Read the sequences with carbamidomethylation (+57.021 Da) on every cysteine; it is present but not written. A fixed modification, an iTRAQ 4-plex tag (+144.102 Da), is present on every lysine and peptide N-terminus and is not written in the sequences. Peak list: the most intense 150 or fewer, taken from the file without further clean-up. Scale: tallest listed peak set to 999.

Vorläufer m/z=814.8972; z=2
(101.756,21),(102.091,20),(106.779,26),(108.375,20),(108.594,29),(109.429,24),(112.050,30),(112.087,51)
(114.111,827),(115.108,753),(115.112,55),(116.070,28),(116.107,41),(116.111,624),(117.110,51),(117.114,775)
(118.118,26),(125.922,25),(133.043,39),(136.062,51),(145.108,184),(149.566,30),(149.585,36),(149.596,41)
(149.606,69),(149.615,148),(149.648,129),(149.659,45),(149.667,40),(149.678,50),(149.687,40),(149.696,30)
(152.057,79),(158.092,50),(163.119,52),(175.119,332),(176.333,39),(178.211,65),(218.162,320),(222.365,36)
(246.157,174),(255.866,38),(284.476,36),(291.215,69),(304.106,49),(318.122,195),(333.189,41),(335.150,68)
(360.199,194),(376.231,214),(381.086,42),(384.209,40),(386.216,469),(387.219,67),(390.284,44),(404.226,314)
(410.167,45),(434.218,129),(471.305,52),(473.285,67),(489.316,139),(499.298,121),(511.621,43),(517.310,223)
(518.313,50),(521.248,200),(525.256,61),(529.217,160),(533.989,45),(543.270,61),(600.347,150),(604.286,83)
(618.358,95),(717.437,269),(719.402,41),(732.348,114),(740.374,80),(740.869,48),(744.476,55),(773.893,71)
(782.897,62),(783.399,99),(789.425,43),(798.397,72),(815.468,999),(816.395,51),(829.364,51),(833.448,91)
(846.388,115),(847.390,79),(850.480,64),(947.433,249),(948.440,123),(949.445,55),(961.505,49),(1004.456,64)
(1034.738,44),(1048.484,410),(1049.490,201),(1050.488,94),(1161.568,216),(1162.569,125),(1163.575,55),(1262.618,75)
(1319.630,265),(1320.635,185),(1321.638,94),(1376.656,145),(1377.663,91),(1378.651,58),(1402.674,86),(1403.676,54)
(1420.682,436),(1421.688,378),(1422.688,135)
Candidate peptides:
1. TGTLTTNQM[+15.9949]SVCR (0.99)
Modified residues: oxidation on M9; Molecular formula: C61[13C]3H113N20[15N]O24S2; Calculated monoisotopic mass: 1627.7780 Da; Bonds covered: 11 of 12; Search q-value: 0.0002; Residues the ladder does not order: G2-T3
Identified fragments: 112.09: imm R-17, 114.11: reporter ion, 115.11: reporter ion, 115.11: reporter ion, 116.11: reporter ion, 116.11: reporter ion, 117.11: reporter ion, 117.11: reporter ion, 118.12: reporter ion M+1, 133.04: imm C(cam), 145.11: tag ion, 158.09: y1-17, 175.12: y1, 218.16: a1, 246.16: b1, 318.12: y2-17, 335.15: y2, 376.23: a3, 386.22: b3-18, 387.22: b3-18 M+1, 404.23: b3, 434.22: y3, 489.32: a4, 499.30: b4-18, 517.31: b4, 518.31: b4 M+1, 521.25: y4, 600.35: b5-18, 604.29: y10-18^2+, 618.36: b5, 719.40: b6, 732.35: y6-64, 782.90: precursor-64^2+, 783.40: precursor-64^2+ M+1, 833.45: b7, 846.39: y7-64, 847.39: y7-64 M+1, 947.43: y8-64, 948.44: y8-64 M+1, 949.45: y8-64 M+2, 961.51: b8, 1048.48: y9-64, 1049.49: y9-64 M+1, 1050.49: y9-64 M+2, 1161.57: y10-64, 1162.57: y10-64 M+1, 1163.58: y10-64 M+2, 1262.62: y11-64, 1319.63: y12-64, 1320.64: y12-64 M+1, 1321.64: y12-64 M+2

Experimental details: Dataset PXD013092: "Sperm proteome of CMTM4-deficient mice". The sample under study is from Mus musculus. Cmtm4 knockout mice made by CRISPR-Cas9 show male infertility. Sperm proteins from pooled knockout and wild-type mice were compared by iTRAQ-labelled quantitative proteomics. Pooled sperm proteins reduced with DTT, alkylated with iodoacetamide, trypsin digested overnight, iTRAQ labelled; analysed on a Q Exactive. Conditions of this sample: material: sperm; itraq mix: Cmtm4 knockout and wild type. The protease used was trypsin. MS/MS acquired on Q Exactive.